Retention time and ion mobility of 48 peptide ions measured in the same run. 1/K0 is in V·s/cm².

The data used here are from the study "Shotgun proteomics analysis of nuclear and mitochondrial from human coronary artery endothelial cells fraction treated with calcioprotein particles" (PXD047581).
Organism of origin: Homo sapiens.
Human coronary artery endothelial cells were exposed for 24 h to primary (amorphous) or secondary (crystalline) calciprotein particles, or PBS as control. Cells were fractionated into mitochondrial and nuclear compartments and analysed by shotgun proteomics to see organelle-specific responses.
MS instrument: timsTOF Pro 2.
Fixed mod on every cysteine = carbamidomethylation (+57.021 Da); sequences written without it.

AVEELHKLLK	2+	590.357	16.2	0.927
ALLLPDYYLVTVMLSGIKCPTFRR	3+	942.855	52.9	1.098
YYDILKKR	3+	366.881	12.2	0.678
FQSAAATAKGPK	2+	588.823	8.1	0.955
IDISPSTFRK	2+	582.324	19.6	0.891
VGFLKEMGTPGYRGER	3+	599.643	20.9	0.873
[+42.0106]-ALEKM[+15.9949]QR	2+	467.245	14.0	0.832
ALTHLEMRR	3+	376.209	9.7	0.702
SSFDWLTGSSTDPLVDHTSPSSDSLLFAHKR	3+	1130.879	43.2	1.162
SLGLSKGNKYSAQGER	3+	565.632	9.1	0.854
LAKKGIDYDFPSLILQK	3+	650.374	37.0	0.859
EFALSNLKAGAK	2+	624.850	20.9	0.958
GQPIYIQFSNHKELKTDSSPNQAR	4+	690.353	19.8	0.918
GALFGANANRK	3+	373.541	9.5	0.714
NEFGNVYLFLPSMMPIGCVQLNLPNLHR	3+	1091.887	53.1	1.066
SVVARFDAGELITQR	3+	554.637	31.1	0.837
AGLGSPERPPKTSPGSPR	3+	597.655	10.0	0.944
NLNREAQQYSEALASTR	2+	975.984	22.3	1.138
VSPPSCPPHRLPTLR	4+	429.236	18.3	0.792
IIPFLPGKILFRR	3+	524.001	41.9	0.835
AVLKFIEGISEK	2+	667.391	31.1	0.995
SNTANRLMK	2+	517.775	7.8	0.880
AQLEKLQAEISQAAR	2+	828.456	26.8	1.071
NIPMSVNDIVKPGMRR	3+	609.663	27.4	0.858
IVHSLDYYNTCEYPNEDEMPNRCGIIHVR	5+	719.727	30.6	0.938
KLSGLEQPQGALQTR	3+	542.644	17.7	0.880
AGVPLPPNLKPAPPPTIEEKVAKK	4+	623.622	29.2	0.918
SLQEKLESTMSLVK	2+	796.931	34.6	1.074
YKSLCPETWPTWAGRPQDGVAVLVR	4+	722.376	41.3	1.015
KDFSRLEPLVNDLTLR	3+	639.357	37.7	0.841
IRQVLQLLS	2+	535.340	35.2	0.857
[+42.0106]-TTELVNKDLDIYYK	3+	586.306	21.3	0.868
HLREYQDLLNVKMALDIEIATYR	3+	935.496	45.9	1.121
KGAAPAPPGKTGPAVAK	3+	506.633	8.3	0.885
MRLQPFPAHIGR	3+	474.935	22.5	0.812
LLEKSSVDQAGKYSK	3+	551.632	10.4	0.882
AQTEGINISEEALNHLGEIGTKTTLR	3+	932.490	40.5	1.132
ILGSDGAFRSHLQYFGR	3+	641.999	29.4	0.908
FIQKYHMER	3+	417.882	9.3	0.736
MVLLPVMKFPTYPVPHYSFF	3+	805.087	52.3	0.944
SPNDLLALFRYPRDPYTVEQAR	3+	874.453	44.6	1.003
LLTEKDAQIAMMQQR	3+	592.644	25.5	0.872
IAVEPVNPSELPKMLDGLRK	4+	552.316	43.1	0.844
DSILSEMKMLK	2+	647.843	37.2	0.978
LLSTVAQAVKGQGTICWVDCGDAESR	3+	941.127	37.6	1.028
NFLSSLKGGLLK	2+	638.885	36.6	0.978
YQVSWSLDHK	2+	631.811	21.4	0.944
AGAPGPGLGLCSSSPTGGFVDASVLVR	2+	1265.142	45.9	1.287